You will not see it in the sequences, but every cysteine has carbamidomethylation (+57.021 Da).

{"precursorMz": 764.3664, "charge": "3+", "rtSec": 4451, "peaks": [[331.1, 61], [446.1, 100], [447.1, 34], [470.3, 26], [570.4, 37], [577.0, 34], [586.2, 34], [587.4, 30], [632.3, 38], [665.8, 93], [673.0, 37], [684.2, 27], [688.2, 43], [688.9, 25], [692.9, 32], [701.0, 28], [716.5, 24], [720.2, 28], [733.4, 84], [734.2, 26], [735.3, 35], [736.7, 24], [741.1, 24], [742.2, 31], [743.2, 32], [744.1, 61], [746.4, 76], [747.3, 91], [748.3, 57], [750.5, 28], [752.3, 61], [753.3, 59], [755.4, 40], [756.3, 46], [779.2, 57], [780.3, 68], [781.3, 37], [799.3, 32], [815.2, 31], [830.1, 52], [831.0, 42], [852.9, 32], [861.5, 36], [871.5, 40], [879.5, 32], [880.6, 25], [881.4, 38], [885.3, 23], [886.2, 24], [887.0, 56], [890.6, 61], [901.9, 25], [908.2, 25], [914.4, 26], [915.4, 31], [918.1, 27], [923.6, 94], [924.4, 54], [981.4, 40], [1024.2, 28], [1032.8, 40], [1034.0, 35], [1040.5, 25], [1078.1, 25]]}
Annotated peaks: {"y3": 331.1, "y4": 446.1, "y5": 632.3, "y6": 779.2, "y13++": 736.7, "y14++": 780.3, "y15++": 861.5, "y16++": 918.1, "y18++": 1032.8, "b6": 733.4, "b13++": 692.9, "b16++": 923.6, "b17++": 981.4, "b16-H2O++": 914.4, "b13-H2O++ or b13-NH3++": 684.2, "y4 isotope": 447.1, "b6 isotope": 734.2}
Possible peptides:
1) LITELYSGEAGSYQFWDPSK (0.90)
Mods: none | Chemical formula: C106H151N23O34 | Monoisotopic mass: 2290.0794 Da | Share of listed intensity explained: 31% | Cleavages seen: 10 of 19 | Observed mass: 2290.077 Da

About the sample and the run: The enzyme used for digestion was trypsin. Fragmentation | CID. The fragment scans are low resolution (about ±0.5 m/z).